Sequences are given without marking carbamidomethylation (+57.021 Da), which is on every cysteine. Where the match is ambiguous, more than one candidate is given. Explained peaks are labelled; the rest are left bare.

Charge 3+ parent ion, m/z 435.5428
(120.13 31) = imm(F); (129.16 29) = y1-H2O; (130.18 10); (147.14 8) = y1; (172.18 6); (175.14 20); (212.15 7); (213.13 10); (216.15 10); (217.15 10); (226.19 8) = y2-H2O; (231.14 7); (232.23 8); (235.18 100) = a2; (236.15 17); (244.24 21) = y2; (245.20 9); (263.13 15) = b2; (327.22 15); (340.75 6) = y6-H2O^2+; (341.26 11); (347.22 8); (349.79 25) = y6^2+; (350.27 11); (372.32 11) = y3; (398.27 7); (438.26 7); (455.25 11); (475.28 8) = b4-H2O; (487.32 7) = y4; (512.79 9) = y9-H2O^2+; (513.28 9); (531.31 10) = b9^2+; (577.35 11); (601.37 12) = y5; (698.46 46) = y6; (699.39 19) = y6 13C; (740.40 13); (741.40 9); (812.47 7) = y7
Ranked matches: {"DFETNPNDKPK": "99%"}
Mods: none | Chemical formula: C56H85N15O21 | Mass error: +1.6 ppm | Matched intensity: 62% | Backbone bonds with an ion: 8 of 10 | From protein: Leucine--tRNA ligase (leuS, A9A564) | Precursor neutral mass: 1303.607 Da | Stretches of unproven order: D1-F2, E3-T4

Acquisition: The sample was taken from Nitrosopumilus maritimus SCM1. Experimental condition: strain: SCM1; material: whole cells; medium: trace metal clean medium with 1 mM ammonia. Proteins were subjected to digestion with trypsin. Instrument of acquisition: Orbitrap Fusion. Fragments were measured at unit resolution, so match them within 0.5 m/z.